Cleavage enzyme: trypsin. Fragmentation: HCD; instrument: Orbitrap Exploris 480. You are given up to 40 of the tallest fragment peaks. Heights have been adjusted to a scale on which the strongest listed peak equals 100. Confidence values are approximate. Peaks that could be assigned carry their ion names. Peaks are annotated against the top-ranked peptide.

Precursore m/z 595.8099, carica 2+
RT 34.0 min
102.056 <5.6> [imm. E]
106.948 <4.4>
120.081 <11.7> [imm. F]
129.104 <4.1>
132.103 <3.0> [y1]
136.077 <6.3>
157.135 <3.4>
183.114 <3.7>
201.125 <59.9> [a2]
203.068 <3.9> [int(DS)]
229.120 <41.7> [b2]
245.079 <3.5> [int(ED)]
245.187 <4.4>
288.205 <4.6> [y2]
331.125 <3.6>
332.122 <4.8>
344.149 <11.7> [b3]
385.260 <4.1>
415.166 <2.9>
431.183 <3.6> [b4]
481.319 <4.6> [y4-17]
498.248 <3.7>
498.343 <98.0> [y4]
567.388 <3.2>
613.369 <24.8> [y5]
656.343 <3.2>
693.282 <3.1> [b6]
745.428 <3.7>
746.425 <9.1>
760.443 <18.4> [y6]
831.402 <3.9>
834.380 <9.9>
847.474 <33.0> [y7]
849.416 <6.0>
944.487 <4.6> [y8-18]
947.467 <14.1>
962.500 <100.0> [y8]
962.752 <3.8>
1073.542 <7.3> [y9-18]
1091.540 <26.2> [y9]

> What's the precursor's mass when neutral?
1189.605 Da, i.e. (m/z − 1.00728) × 2.

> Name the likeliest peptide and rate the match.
{"VEDSFDPIRL": 0.99}

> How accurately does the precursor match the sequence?
+6.2 ppm, based on a calculated m/z of 595.8062.

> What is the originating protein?
ATP-dependent 6-phosphofructokinase (pfkA, A0A6N7IQV0, Desulfofundulus thermobenzoicus), residues 260 to 269 (not unique: other genes encoding it, 1).

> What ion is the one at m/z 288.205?
The ion observed at m/z 288.205 is y2. It represents the last 2 residues (RL), charge 1+.

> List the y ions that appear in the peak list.
y1, y2, y4, y5, y6, y7, y8 and y9.